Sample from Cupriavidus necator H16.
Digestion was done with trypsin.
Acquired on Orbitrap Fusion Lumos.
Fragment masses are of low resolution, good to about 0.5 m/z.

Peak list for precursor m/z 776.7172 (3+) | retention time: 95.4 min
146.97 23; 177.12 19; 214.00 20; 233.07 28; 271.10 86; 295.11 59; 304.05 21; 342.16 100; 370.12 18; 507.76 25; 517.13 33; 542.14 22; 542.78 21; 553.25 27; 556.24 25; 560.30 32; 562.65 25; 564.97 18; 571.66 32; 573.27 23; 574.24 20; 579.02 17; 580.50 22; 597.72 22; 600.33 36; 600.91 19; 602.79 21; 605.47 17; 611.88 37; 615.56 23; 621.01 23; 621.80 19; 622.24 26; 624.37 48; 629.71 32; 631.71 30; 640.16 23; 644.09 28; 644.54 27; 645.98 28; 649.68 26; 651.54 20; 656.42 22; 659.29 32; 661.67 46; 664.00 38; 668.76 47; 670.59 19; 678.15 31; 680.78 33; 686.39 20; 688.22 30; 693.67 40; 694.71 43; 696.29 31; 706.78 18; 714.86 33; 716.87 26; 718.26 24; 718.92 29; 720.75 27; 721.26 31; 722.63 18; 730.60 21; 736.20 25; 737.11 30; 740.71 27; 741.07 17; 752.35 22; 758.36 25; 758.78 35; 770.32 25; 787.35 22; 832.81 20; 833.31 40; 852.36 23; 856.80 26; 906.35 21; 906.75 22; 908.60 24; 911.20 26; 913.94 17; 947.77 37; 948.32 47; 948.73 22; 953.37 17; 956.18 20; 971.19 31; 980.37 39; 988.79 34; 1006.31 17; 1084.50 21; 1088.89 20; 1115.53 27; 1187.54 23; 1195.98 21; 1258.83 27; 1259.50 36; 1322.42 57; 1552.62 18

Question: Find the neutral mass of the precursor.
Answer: 2327.130 Da. Working: subtract the proton mass 1.00728 from the m/z, then multiply by 3.

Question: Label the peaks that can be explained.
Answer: 146.97 (y1) | 553.25 (y4) | 624.37 (y5) | 752.35 (y6) | 1322.42 (y11) | 661.67 (y11^2+) | 833.31 (y15^2+) | 906.75 (y16^2+) | 980.37 (y17^2+) | 271.10 (b3) | 370.12 (b4) | 517.13 (b5) | 664.00 (b6) | 1006.31 (b10) | 953.37 (b18^2+)

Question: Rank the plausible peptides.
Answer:
- VGNVFM(ox)IGGDPM(ox)VVQKAEYNK | 0.99

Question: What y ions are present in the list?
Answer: y1, y4, y5, y6, y11, y15, y16 and y17.

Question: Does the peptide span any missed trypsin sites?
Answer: Uncut after K16; total 1.

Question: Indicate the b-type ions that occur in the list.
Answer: b3, b4, b5, b6, b10 and b18.

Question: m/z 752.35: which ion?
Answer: At m/z 752.35 the ion is y6, which denotes the last 6 residues (KAEYNK), charge 1+.